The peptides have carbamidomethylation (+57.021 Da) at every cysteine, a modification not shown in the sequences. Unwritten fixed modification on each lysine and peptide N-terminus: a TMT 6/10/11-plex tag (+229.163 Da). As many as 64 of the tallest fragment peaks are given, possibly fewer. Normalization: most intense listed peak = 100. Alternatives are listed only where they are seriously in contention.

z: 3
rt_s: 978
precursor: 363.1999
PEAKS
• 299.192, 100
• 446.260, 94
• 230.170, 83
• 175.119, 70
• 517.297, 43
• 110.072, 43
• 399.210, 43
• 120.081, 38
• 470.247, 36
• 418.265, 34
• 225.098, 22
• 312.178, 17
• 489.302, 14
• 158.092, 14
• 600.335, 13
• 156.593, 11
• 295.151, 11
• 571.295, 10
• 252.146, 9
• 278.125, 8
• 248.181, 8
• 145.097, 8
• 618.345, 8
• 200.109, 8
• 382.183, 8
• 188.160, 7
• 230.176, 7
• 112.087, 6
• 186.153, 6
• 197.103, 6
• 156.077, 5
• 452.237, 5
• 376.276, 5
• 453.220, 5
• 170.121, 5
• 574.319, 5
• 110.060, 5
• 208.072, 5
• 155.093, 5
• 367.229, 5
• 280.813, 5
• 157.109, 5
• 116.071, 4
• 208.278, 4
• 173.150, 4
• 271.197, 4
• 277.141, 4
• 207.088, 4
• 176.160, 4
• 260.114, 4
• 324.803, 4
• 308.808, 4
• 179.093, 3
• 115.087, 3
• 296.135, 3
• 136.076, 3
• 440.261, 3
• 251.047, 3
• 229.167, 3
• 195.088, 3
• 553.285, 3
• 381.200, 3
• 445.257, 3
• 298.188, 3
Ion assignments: y1 +R (175.119), y2 +H (312.178), y2^2 (156.593), y3 +S (399.210), y3^2 (200.109), y4 +A (470.247), y5 +T (571.295), b1 +S[Dehydrated] (299.192), b2 +F (446.260), b3 +A (517.297), b4 +T (618.345), y1-18 (157.109), y1-17 (158.092), y2-17 (295.151), y3-18 (381.200), y3-17 (382.183), y4-18 (452.237), y4-17 (453.220), y5-18 (553.285), b4-18 (600.335), a1 (271.197), a2 (418.265), a3 (489.302), int(SH-28) (197.103), int(SH-18) (207.088), int(SH) (225.098), int(ASH-18) (278.125), int(ASH) (296.135), H immonium (110.072), R-17 immonium (112.087), F immonium (120.081), intact tag (230.170)
Likeliest peptide: S[Dehydrated]FATASHR
Estimated confidence: highly likely
PTMs: dehydration on S1
Chemical formula: C45[13C]4H75N14[15N]O13
Share of listed intensity explained: 84%
Protein: Bcl-2-associated transcription factor 1 (BCLAF1, Q9NYF8)
Protein's organism: Homo sapiens
Stretches of unproven order: none

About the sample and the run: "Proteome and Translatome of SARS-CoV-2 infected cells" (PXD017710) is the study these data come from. The sample was taken from Homo sapiens. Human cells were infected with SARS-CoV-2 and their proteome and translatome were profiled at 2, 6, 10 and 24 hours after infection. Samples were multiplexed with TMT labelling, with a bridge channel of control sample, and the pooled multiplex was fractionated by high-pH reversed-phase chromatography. Digestion was done with trypsin. The measurements used Q Exactive HF as the mass spectrometer and HCD for fragmentation.